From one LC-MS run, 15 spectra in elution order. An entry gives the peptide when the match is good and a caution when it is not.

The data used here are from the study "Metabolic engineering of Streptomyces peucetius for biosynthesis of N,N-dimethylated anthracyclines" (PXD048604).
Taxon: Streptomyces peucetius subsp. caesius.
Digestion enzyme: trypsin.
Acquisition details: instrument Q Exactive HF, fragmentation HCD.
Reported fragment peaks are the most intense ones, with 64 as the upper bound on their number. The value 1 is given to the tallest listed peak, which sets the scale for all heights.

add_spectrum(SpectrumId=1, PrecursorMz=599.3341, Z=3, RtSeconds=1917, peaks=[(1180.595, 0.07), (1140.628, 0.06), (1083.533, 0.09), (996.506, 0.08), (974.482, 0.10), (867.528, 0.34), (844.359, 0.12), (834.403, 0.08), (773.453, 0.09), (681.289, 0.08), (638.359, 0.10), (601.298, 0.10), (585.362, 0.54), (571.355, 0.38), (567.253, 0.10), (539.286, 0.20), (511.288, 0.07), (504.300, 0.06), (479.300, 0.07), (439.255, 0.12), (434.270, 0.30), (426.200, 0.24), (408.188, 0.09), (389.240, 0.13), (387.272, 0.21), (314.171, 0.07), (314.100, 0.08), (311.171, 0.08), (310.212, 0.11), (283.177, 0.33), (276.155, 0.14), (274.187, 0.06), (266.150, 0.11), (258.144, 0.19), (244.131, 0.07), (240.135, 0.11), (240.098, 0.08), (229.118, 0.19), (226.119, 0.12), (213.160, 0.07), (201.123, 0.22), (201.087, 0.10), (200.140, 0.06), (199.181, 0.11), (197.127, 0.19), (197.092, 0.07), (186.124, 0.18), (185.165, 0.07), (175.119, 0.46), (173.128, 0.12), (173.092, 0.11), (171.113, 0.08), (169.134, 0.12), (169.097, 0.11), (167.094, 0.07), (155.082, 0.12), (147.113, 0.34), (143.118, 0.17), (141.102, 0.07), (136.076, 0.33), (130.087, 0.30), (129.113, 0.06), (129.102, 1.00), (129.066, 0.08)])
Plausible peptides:
1. EAKDLVDGTPK[Carbamidomethyl]PVLEK (prob. 40%)
Fragment ions:
ion	m/z
y1-H2O	129.102
y5	585.362
y1	147.113
y7	867.528
y1-NH3	130.087
y7++	434.270
b4-H2O	426.200
b5-H2O	539.286
y2-H2O	258.144
y2	276.155
y3	389.240
int PVLE	439.255
int PVL	310.212
a2	173.092
b2	201.087
b3-H2O	311.171
int PK[Carbamidomethyl]PV	479.300
y10	1140.628
y9-H2O++	504.300

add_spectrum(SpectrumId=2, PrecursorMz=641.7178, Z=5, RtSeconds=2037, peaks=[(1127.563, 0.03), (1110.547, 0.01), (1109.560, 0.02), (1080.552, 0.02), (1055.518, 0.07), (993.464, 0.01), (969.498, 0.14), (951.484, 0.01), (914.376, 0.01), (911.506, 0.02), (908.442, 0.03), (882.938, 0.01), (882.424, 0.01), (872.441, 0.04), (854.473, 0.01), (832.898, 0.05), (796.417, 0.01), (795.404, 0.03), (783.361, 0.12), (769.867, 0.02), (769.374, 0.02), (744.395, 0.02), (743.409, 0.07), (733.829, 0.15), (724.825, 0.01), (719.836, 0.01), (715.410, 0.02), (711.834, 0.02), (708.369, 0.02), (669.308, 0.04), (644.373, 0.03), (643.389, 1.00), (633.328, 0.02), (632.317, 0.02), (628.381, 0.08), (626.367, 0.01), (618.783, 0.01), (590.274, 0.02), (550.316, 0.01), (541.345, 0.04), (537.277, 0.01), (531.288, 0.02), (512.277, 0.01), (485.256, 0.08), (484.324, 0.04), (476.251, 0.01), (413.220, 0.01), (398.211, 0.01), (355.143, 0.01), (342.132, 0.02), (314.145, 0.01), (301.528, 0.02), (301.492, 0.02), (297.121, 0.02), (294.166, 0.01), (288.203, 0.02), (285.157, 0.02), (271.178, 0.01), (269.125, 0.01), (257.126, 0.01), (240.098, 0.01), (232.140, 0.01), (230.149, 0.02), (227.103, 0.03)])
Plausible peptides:
1. HRDKETPEADTGEVVVGQQGTPEDSGPVLR at M+1 (prob. 90%)
Fragment ions:
ion	m/z
b13++	733.829
y9	969.498
b14++	783.361
y6	628.381
y9++	485.256
y7	743.409
b15++	832.898
y4	484.324
y8	872.441
b12++	669.308
y5	541.345
y11	1127.563
y2	288.203
int PED	342.132
b10++	590.274
int VGQ	285.157
y11-H2O	1109.560
int GQQ	314.145
b2	294.166
y9-H2O	951.484
y11-NH3	1110.547
b16++	882.424
y5++	271.178
b13-H2O++	724.825
b8	993.464
y9-H2O++	476.251

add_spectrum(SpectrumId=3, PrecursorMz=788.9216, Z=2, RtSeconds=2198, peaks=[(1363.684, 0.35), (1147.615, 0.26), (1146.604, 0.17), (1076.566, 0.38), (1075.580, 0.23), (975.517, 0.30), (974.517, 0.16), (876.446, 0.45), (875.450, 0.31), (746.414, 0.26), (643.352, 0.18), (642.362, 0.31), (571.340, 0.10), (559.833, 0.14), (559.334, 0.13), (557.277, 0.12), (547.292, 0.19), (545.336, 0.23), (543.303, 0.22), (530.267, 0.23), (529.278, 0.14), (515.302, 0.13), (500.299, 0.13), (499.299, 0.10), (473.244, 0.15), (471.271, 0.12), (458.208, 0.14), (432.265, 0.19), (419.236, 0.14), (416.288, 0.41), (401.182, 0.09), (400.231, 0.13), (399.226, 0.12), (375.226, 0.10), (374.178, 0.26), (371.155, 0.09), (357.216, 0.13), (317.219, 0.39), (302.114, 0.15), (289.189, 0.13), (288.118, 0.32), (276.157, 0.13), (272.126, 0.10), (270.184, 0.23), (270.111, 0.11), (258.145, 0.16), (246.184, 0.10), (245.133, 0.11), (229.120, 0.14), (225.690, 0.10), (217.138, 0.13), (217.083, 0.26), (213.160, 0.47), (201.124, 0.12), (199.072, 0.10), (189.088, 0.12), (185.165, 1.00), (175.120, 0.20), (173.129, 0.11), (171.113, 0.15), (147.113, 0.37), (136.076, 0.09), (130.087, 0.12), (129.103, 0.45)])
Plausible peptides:
1. LVSEATVEGNSLVEK at M+2 (prob. 99%)
Fragment ions:
ion	m/z
a2	185.165
b2	213.160
y8 13C	876.446
y1-H2O	129.103
y1	147.113
int SEA	288.118
y8	875.450
y9 13C	975.517
y11 13C	1147.615
y7	746.414
y10	1075.580
y11	1146.604
y2-H2O	258.145
y9	974.517
y10-H2O++	529.278
y3-H2O	357.216
y2	276.157
y1-NH3	130.087
int SEA-H2O	270.111
y3	375.226

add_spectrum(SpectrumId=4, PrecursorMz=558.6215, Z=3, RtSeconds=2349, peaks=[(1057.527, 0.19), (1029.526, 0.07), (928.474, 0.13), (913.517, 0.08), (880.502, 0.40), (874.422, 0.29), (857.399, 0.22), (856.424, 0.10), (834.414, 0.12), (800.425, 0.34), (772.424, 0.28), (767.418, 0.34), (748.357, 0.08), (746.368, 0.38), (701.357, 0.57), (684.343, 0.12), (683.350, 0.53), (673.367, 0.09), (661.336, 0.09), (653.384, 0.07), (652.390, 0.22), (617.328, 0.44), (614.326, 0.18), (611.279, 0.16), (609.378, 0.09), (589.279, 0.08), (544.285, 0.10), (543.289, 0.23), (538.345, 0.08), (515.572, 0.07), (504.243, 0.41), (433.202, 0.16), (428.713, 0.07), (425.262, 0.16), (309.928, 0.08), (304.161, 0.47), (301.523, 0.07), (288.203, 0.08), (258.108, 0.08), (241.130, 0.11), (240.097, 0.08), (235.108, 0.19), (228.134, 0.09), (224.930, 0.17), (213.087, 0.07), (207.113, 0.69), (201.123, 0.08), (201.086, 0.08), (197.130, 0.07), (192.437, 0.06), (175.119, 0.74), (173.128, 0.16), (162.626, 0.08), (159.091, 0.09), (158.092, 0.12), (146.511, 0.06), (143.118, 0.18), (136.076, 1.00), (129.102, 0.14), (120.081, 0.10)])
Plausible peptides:
1. TRID[Carbamidomethyl]ASVQELAEER (prob. 40%)
2. [Carbamidomethyl]-TRIDASVQELAEER (prob. 20%)
The site of the modification is ambiguous.
Fragment ions (first sequence):
ion	m/z
y1	175.119
b6	701.357
b6-H2O	683.350
y2	304.161
y5	617.328
y4	504.243
y6	746.368
b7	800.425
y7	874.422
b4	543.289
y7-NH3	857.399
b9	1057.527
b5	614.326
y3	433.202
y1-NH3	158.092
b2-NH3	241.130
y7-H2O	856.424
a6	673.367
int VQ	228.134
int QE	258.108
int QE-H2O	240.097
int AE	201.086
y7-H2O++	428.713
a9	1029.526

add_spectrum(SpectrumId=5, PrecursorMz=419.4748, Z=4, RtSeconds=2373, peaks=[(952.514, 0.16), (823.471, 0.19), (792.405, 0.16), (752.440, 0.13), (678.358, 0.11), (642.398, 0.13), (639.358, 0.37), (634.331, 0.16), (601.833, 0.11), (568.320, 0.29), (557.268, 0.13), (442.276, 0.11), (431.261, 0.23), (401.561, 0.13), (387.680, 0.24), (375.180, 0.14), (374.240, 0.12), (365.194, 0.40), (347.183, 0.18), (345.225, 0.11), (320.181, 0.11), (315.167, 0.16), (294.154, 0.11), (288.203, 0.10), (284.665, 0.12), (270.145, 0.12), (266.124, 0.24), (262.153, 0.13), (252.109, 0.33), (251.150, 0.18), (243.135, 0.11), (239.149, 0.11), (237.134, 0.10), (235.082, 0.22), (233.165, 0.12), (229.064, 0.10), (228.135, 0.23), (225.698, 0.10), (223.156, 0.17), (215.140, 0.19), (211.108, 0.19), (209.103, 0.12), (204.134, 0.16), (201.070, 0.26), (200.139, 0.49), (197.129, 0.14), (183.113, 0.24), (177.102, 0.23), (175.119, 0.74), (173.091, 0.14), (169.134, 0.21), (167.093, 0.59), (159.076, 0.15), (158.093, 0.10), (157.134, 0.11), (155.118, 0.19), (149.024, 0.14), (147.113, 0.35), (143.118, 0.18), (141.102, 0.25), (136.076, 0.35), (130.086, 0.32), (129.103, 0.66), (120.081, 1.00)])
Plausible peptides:
1. MNLNHLEAIAH[Carbamidomethyl]VQK (prob. 60%)
Fragment ions:
ion	m/z
y1-H2O	129.103
y5	639.358
y1	147.113
y1-NH3	130.086
y4	568.320
y7	823.471
y8	952.514
y6	752.440
y10+++	401.561
y4++	284.665
y3	374.240
y5++	320.181
y10++	601.833
b2-NH3	229.064

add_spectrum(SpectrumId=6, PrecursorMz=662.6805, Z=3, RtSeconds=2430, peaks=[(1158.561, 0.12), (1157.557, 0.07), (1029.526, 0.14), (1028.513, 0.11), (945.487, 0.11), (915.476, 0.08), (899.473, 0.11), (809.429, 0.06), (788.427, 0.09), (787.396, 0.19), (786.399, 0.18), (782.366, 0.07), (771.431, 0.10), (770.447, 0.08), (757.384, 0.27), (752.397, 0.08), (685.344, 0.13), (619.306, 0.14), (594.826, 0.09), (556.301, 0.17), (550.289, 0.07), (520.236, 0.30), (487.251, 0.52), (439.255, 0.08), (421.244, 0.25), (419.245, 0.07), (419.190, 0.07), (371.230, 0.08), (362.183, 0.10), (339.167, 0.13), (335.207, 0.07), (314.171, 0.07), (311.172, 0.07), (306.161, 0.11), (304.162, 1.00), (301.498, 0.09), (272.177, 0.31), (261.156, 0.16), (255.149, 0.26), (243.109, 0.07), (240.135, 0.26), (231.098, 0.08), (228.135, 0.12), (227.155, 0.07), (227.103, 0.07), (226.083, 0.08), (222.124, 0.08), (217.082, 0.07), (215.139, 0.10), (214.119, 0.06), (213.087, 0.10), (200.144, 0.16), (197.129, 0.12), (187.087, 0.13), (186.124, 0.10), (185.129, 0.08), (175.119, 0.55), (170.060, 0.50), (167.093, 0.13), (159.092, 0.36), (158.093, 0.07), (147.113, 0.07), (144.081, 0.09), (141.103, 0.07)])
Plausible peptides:
1. EKLNVNQEELTEHLMR at M+3 (prob. 85%)
Fragment ions:
ion	m/z
y1	175.119
b2-H2O	240.135
y6 13C	787.396
y6	786.399
y4	556.301
y5	685.344
y9 13C	1158.561
y7	899.473
y2	306.161
y8	1028.513
b3	371.230
y3	419.245
y9	1157.557
y1-NH3	158.093
b7-NH3	809.429

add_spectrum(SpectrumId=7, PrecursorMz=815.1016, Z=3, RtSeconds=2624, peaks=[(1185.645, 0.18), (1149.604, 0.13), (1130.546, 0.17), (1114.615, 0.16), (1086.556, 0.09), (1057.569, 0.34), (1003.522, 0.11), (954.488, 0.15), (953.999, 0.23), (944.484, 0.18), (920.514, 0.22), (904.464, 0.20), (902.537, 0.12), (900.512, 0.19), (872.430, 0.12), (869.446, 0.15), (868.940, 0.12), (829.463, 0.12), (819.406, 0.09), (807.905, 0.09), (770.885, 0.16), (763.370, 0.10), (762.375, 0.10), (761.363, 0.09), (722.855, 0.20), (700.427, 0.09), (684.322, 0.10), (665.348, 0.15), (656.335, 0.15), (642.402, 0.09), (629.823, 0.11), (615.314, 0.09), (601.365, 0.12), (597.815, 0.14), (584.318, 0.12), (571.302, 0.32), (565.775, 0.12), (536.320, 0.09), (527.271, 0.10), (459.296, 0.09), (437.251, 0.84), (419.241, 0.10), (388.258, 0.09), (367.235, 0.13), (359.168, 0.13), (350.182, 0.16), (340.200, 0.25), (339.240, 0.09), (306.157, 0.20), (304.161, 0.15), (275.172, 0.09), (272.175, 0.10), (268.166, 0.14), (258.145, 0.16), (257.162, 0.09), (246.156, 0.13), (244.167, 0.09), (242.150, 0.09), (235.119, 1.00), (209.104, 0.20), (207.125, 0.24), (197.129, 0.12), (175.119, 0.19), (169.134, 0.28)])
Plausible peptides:
1. IGPVTHAMIHHVSC[Carbamidomethyl]PVAVVPHAL at M+1 (prob. 99%)
Fragment ions:
ion	m/z
y4	437.251
b10	1057.569
y3	340.200
b18++	953.999
b9	920.514
b17++	904.464
int PHA	306.157
b14++	770.885
b16++ 13C	869.446
b11++	597.815
b3	268.166
y11	1149.604
b4	367.235
b16++	868.940
y9	902.537
b19++	1003.522
y4-H2O	419.241
a4	339.240
y5	536.320
b15++	819.406

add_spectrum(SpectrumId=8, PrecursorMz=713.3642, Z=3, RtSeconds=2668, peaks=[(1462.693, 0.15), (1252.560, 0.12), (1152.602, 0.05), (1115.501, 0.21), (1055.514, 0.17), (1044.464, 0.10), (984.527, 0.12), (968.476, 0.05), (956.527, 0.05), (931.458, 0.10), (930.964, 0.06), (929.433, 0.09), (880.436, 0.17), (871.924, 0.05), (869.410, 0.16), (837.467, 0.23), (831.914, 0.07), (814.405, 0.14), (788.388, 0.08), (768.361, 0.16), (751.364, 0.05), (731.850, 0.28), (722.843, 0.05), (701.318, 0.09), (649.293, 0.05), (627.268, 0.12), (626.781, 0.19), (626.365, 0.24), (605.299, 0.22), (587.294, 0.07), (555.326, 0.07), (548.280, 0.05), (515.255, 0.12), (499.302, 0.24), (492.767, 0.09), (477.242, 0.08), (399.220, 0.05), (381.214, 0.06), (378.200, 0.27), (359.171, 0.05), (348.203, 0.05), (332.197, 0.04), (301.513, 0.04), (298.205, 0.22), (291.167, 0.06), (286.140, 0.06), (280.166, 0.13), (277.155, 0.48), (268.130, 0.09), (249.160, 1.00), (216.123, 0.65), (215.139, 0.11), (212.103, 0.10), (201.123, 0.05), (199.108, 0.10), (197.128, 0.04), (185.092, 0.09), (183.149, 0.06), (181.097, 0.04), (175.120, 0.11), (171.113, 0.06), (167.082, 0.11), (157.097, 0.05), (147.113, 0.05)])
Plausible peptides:
1. YLTPSLPLHADDLGEHSGSK at M+1 (prob. 90%)
Fragment ions:
ion	m/z
a2	249.160
b2	277.155
y14++	731.850
b3	378.200
y11	1115.501
y12++	626.781
b16++	880.436
y14	1462.693
y8	814.405
y5	515.255
y12	1252.560
y6-NH3	627.268
int LT	215.139
int PS-H2O	167.082
y10	1044.464
y18++ 13C	931.458
int TP	199.108
y7	701.318
y9	929.433
int PS	185.092
int TPS-H2O	268.130
y15++	788.388
y17+++	587.294
y16++	831.914
int TPS	286.140
y18++	930.964
int LG	171.113
y3	291.167
y14-H2O++	722.843
y1	147.113
y17-NH3++	871.924
int PLH	348.203
int PLHADD	649.293
int PS-CO	157.097
int SL	201.123
int TP-H2O	181.097
int LT-H2O	197.128

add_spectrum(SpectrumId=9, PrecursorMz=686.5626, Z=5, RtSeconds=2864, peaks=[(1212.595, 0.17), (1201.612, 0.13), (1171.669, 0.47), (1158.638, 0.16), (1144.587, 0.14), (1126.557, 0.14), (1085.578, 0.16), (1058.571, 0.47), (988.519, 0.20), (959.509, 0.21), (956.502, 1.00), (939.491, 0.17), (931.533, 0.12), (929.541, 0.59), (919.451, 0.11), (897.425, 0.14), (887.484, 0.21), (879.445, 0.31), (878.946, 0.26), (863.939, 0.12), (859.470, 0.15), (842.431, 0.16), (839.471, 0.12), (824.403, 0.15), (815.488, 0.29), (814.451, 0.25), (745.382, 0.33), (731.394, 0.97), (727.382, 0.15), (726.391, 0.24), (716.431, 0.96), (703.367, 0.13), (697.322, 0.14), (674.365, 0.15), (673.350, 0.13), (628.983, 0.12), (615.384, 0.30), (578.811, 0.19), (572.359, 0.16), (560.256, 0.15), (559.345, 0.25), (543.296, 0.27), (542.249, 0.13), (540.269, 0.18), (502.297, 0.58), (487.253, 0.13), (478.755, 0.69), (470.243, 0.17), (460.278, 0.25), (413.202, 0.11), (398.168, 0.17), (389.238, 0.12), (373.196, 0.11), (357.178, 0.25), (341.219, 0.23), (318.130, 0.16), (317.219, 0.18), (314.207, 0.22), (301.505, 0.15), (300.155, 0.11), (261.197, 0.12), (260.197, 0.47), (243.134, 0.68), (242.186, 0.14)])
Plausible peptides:
1. NLLETTDLKPSEVVHLNAHATSTPQGDVAEIK at M+1 (prob. 85%)
Fragment ions:
ion	m/z
y9	956.502
y7	731.394
y9++	478.755
y2	260.197
y4	460.278
y5	559.345
b3	341.219
int PQGD	398.168
y9-NH3++	470.243
y9-NH3	939.491
y8-NH3	842.431
int TTD	318.130
y6	674.365
y11	1144.587
y2-H2O	242.186
y3	389.238
int PSEV	413.202
int VAE	300.155

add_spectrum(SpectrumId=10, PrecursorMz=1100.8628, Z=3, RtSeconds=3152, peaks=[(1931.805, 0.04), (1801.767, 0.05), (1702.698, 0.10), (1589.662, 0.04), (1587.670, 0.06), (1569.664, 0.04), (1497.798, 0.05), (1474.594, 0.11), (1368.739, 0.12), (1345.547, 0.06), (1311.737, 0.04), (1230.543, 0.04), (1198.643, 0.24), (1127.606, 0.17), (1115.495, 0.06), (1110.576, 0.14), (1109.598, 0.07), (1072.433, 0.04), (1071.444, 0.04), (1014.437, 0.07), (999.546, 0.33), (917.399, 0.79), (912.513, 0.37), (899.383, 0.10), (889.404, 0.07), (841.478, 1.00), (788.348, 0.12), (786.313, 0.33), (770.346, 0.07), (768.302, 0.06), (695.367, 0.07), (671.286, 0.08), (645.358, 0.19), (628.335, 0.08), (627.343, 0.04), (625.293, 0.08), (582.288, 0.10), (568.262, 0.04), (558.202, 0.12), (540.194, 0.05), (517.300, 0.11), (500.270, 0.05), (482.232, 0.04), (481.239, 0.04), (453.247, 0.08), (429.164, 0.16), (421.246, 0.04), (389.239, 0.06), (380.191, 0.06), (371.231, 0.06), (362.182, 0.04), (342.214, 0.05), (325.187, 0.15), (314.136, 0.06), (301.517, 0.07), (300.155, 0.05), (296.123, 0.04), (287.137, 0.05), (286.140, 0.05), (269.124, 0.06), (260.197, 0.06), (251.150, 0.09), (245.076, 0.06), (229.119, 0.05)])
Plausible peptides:
1. HLETGSYEPTDDELDVEGLAQSAPVQQELK at M+2 (prob. 99%)
Fragment ions:
ion	m/z
y7	841.478
b8	917.399
y8	912.513
y9	999.546
y11	1198.643
y5	645.358
y10	1127.606
int PTDD	429.164
int PVQ	325.187
y10-NH3	1110.576
int PTDDE	558.202
y13	1368.739
b7	788.348
y4	517.300
b13	1474.594
b15	1702.698
int PVQQE	582.288
b8-H2O	899.383
b2	251.150
y5-NH3	628.335
b6	625.293
a4	453.247
int PTDDEL	671.286
int PVQQEL	695.367
b9	1014.437
b7-H2O	770.346
y10-H2O	1109.598
a8	889.404
b3	380.191
b12	1345.547
y3	389.239
b14	1587.670
int DE	245.076
int PTD	314.136
y2	260.197
b10	1115.495
y3-H2O	371.231
int VEG	286.140
y14	1497.798
int LD	229.119
b16	1801.767
int EGL	300.155
y9++	500.270
y5-H2O	627.343
y12	1311.737
b11	1230.543
b4	481.239
b3-H2O	362.182
y7++	421.246
int PTD-H2O	296.123
b14-H2O	1569.664

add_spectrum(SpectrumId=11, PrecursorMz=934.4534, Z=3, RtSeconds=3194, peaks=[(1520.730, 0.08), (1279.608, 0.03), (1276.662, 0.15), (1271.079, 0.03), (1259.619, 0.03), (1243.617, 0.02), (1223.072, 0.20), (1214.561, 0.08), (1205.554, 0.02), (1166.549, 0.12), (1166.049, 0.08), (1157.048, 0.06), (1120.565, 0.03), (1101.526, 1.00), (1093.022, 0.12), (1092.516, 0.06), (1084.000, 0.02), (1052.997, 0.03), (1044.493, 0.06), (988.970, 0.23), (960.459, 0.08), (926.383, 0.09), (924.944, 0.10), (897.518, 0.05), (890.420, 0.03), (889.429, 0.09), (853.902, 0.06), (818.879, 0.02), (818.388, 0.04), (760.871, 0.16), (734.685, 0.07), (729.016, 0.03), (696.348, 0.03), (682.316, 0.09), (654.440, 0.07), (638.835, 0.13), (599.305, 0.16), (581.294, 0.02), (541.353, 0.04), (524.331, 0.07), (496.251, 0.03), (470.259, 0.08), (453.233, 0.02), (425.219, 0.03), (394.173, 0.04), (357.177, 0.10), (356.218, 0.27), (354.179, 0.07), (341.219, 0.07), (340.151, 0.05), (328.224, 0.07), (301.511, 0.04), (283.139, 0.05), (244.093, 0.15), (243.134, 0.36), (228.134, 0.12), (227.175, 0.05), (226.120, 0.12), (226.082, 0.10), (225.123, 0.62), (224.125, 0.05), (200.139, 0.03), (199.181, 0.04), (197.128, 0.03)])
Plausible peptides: none found

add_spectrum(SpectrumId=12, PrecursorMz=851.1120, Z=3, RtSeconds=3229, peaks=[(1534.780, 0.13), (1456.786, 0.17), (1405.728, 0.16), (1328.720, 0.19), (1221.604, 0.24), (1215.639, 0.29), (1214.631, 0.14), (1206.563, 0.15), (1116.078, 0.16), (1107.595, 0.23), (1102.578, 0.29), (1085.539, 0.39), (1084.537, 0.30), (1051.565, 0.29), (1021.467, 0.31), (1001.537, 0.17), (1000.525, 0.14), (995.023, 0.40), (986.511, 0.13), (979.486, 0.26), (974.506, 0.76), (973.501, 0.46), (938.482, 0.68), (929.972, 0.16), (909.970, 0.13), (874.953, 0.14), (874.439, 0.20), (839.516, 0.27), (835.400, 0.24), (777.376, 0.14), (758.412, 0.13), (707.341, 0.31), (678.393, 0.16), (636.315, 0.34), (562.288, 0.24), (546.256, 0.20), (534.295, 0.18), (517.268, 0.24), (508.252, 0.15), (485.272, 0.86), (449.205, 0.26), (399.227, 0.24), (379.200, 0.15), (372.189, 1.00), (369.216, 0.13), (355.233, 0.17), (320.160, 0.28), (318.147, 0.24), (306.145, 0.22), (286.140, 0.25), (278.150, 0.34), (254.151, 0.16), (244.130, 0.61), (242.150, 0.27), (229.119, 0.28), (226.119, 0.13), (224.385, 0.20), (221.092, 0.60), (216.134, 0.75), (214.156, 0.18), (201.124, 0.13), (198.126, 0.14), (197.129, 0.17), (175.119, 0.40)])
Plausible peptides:
1. YGVELIGANVEAINKGEDRDLFK at M+1 (prob. 99%)
Fragment ions:
ion	m/z
y17++	938.482
b2	221.092
y18++	995.023
y19++	1051.565
b3	320.160
int IGA	242.150
y8	979.486
b4	449.205
int GVE	286.140
b5	562.288
y10	1221.604
y9	1107.595
y15++	874.439
a5	534.295
int LIGA	355.233
y20++	1116.078
y12	1405.728
y5	678.393
y17-NH3++	929.972
y13	1534.780
y18-NH3++	986.511
y16++	909.970

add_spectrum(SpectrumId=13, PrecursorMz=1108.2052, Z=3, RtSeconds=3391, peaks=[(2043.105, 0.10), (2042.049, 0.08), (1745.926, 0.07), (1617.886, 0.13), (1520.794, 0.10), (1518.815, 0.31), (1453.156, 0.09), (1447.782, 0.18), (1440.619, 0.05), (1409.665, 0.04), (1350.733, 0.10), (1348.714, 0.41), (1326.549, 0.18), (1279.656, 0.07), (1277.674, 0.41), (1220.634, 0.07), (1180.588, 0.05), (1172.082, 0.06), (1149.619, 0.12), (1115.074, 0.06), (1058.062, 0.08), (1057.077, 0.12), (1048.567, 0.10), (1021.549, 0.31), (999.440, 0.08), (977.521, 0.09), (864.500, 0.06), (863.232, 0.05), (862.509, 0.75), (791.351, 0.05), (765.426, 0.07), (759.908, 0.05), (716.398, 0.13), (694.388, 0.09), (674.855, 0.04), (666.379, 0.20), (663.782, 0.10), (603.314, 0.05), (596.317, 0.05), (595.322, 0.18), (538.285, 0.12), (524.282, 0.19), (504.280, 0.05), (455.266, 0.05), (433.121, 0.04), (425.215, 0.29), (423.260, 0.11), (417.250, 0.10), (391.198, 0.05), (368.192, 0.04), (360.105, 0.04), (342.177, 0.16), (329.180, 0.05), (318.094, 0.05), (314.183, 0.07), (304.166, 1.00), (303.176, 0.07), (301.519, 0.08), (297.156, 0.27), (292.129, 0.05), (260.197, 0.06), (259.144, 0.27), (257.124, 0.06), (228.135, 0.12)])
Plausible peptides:
1. GFVLSDDDEDDAPAQQVAVAGATADPVKDYLK at M+2 (prob. 99%)
Fragment ions:
ion	m/z
b3	304.166
y7	862.509
y13	1348.714
y12	1277.674
y15	1518.815
y20++	1021.549
int PAQQ	425.215
int PAQ	297.156
y5	666.379
int PAQQV	524.282
int PAQQVA	595.322
y14	1447.782
y16	1617.886
int PVKDYL	716.398
int QV	228.135
y10	1149.619
y4	538.285
y21++	1057.077
y3	423.260
b4	417.250
y9	1048.567
y8	977.521
y11	1220.634
y17	1745.926
y2	260.197
y23++	1172.082
int QQ	257.124
b5	504.280
int PVKDY	603.314
int SDD	318.094
y15++	759.908
int SDDD	433.121
y13++	674.855
int DDE	360.105
int APAQ	368.192

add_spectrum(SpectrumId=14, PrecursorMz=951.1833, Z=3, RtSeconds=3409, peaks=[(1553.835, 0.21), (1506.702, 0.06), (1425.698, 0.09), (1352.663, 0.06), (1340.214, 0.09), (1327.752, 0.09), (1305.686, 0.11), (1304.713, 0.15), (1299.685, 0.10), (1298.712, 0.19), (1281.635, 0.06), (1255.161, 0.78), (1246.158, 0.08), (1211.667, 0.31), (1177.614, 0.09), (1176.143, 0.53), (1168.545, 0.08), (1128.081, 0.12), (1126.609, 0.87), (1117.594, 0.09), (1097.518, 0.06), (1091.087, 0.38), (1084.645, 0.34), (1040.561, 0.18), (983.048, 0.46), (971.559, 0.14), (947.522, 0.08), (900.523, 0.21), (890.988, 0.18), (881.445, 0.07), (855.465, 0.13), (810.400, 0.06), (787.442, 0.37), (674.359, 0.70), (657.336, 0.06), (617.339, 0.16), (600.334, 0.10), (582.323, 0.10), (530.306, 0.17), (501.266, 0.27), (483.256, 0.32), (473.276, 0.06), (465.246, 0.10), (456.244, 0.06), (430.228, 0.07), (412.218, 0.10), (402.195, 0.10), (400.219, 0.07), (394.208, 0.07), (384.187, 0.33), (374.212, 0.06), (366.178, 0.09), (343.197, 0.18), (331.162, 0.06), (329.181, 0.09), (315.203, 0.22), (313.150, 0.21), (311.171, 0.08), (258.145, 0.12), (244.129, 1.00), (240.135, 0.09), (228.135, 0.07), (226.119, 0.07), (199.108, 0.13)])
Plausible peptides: unknown

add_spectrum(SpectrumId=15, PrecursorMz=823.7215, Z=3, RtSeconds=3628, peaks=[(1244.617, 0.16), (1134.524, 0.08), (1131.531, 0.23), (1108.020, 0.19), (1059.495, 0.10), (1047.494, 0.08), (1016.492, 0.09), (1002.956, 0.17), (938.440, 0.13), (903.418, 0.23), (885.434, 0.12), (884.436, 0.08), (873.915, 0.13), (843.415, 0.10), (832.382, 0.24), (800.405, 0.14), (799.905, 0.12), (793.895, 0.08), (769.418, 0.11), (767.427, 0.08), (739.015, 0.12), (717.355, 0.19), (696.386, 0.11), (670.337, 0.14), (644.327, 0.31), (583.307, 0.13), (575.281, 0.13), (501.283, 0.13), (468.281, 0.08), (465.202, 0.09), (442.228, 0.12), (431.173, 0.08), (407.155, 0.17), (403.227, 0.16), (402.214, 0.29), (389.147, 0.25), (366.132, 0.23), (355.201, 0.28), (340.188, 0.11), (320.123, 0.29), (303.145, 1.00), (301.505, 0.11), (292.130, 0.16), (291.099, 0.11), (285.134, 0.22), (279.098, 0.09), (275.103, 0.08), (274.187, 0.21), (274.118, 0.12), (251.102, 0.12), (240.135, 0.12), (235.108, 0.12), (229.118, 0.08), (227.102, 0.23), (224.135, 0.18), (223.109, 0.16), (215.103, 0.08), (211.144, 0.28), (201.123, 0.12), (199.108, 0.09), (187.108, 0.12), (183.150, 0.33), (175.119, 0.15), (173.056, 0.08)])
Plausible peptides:
1. DGFSYDVSPEKIDLADTDVVFH (prob. 99%)
Fragment ions:
ion	m/z
y2	303.145
b3	320.123
y3	402.214
b4-H2O	389.147
y7	832.382
y10	1131.531
int SYD	366.132
y8	903.418
y2-H2O	285.134
y6	717.355
b4	407.155
a3	292.130
y11	1244.617
y14++ 13C	800.405
int PEKID	583.307
y4	501.283
y14++	799.905
int SPEK	442.228
y15++	843.415
y16-NH3++	884.436
int PEKI	468.281
b2	173.056
int DTDV	431.173